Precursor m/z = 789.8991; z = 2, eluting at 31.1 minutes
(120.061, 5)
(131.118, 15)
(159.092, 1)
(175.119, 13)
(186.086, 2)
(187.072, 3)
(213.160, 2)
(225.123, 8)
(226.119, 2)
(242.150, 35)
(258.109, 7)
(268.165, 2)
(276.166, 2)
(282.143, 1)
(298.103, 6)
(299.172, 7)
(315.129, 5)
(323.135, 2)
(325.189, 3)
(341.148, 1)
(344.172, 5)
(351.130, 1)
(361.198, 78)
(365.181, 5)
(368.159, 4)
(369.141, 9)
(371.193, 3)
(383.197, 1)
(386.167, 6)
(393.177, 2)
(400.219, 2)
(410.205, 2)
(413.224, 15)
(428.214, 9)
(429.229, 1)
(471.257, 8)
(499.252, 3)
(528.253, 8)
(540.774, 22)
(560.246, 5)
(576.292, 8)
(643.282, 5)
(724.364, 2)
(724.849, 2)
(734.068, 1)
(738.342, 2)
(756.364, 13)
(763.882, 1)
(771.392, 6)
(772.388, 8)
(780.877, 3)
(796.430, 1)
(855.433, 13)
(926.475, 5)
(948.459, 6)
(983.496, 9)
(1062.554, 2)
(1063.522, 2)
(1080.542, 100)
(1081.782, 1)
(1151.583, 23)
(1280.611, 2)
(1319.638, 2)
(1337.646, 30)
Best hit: LQGEAPGAVLDDHTR
ID confidence: 99%
Elemental formula: C66H107N21O24 | Calculated mass: 1577.7798 Da | Intensity explained: 68% | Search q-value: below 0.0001 | From protein: Cell division protein FtsX (Pden_2016, A1B3L4) | Taxon: Paracoccus denitrificans | Neutral mass: 1577.784 Da
Peak identities: y10 at 1080.542, b2 at 242.150, y13 at 1337.646, y11 at 1151.583, y10^2 at 540.774, y3 at 413.224, y1 at 175.119, y7 at 855.433, y6 at 756.364, y9 at 983.496, b4 at 428.214, a5 at 471.257, y4 at 528.253, y11^2 at 576.292, b2-NH3 at 225.123, b3 at 299.172, GEA internal at 258.109, QGEA internal at 386.167, y5 at 643.282, QGE internal at 315.129, y8 at 926.475, b5 at 499.252, PGAV internal at 325.189, GE internal at 187.072, VL internal at 213.160, b8 at 724.364, y10-NH3 at 1063.522, b4-H2O at 410.205, QG internal at 186.086, y12 at 1280.611, APG internal at 226.119, y13-H2O at 1319.638, a4 at 400.219, y2 at 276.166, y14-NH3^2 at 724.849, b3-NH3 at 282.143

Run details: Species: Paracoccus denitrificans SD1. Experimental condition: material: cells. enzyme=trypsin. How were the spectra acquired? On Orbitrap Exploris 480, using HCD.